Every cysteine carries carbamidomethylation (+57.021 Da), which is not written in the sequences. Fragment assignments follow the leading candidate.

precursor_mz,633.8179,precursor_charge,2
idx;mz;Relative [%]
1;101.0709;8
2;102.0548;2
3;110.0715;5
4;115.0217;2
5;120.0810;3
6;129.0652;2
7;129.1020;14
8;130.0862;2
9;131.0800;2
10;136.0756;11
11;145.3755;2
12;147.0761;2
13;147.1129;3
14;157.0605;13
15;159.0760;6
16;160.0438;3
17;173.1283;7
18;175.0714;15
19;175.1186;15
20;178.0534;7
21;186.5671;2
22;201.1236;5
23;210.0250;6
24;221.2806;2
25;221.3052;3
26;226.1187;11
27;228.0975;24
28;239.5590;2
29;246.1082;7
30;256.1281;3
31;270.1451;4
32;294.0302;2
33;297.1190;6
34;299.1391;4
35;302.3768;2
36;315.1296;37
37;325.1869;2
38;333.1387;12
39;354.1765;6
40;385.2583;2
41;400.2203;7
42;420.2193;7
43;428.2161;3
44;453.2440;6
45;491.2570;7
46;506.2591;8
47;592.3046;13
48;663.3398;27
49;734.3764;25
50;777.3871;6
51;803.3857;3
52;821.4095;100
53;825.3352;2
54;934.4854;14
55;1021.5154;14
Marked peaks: 131.0800: internal SA-CO, 147.0761: a2, 157.0605: b2-H2O, 159.0760: internal SA, 173.1283: internal SI-CO, 175.0714: b2, 175.1186: y1, 201.1236: internal SI, 228.0975: b3-H2O, 246.1082: b3, 315.1296: b4-H2O, 333.1387: b4, 420.2193: y4, 428.2161: b5-H2O, 491.2570: y5, 592.3046: y6, 663.3398: y7, 734.3764: y8, 821.4095: y9, 934.4854: y10, 1021.5154: y11
Candidate peptides: {"SSASISAATASASR": "near certain"}
PTMs: none
Elemental formula: C49H87N17O22
Calculated mass: 1265.6212 Da
Mass error: +0.1 ppm
Backbone bonds with an ion: 10 of 13
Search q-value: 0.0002
Observed mass: 1265.621 Da

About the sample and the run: The proteins had been digested by trypsin. Run on Orbitrap Fusion. Fragment peaks have been charge-reduced to 1+ wherever their charge could be determined.